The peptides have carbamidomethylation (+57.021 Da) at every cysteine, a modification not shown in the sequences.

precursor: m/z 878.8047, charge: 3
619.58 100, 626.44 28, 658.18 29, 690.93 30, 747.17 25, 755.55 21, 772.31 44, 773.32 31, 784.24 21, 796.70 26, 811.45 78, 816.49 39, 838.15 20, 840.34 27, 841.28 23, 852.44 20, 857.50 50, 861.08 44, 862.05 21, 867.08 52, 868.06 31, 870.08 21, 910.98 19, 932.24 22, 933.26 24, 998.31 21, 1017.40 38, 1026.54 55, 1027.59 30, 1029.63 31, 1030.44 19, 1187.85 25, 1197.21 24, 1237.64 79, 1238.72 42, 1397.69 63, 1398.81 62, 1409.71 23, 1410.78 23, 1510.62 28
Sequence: LNSTSVAVKPVEATPNPISAGEEVPK, fairly high, 90%
Calculated monoisotopic mass: 2633.3912 Da | Precursor mass error: +0.4 ppm | Matched intensity: 46% | Cleavages seen: 6 of 25 | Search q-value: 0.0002 | Observed mass: 2633.392 Da | Stretches of unproven order: L1-V8, K9-E12, A13-T14, P15-N16, P17-I18, S19-A20, G21-K26
Ion assignments: 619.58 = y12++ | 658.18 = y6 | 772.31 = b8 | 816.49 = y8 | 932.24 = y18++ | 1017.40 = y20++ or b21++ | 1026.54 = y10 | 1027.59 = y10 iso1 | 1237.64 = y12 | 1238.72 = y12 iso1 | 1397.69 = b14 | 1398.81 = b14 iso1 | 1409.71 = y14 | 1410.78 = y14 iso1

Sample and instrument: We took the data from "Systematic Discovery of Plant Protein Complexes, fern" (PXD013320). Source organism: Ceratopteris richardii. Conditions of this sample: run type: fraction series; material: frond extract; extract: native extract, size exclusion chromatography. Protease: trypsin. Spectra were acquired on Orbitrap Fusion. MS2 resolution: low (0.5 m/z tolerance).